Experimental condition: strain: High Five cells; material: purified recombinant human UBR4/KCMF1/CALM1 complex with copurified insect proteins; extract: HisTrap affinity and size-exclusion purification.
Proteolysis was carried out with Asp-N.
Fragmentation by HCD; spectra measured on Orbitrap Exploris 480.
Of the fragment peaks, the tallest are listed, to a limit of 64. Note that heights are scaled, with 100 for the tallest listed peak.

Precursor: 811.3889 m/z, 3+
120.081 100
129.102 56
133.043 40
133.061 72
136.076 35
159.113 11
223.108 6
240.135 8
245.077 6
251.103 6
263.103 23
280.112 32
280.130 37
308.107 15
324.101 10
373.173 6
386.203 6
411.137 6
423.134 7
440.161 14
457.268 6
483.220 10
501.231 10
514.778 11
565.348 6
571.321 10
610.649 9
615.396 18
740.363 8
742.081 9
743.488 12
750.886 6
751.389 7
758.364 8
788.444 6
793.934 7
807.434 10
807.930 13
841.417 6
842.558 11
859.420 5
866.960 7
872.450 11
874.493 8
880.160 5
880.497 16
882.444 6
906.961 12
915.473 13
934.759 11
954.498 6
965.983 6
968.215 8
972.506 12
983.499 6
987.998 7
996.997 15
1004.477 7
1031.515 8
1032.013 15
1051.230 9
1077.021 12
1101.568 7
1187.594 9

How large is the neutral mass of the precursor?
Neutral mass: 2431.145 Da; formula: (m/z − 1.00728) × 3.

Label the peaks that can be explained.
y(1) +N (133.061); y(2) +F (280.130); y(3) +C[Carbamidomethyl] (440.161); b(2) +DE (245.077); b(3) +K (373.173); b(4) +Q (501.231); b(6) +KE (758.364); b(7) +T (859.420); b(8) +I (972.506); b(10) +QS (1187.594); b(13)^2+ +KNA (750.886); b(14)^2+ +L (807.434); b(16)^2+ +ES (915.473); b(17)^2+ +Y (996.997); b(18)^2+ +C[Carbamidomethyl] (1077.021); y(2)-NH3 (263.103); y(3)-NH3 (423.134); b(4)-H2O (483.220); b(6)-H2O (740.363); b(7)-H2O (841.417); b(8)-H2O (954.498); b(16)-NH3^2+ (906.961); b(17)-H2O^2+ (987.998); internal SY-CO (223.108); internal SY (251.103); internal C[Carbamidomethyl]F-CO (280.112); internal C[Carbamidomethyl]F (308.107); internal YC[Carbamidomethyl] (324.101); internal EKQ (386.203); internal SYC[Carbamidomethyl] (411.137); immonium F (120.081); immonium C(cam) (133.043); immonium Y (136.076); b(13)^2+ 13C (751.389); b(14)^2+ 13C (807.930)

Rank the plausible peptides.
DEKQKETIQSKNALESYC[Carbamidomethyl]FN [99%]

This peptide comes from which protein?
Heat shock 70 kDa protein cognate 4 (LOC113506423, A0A7E5WY23), residues 531 to 550; it is shared, with other genes numbering 2.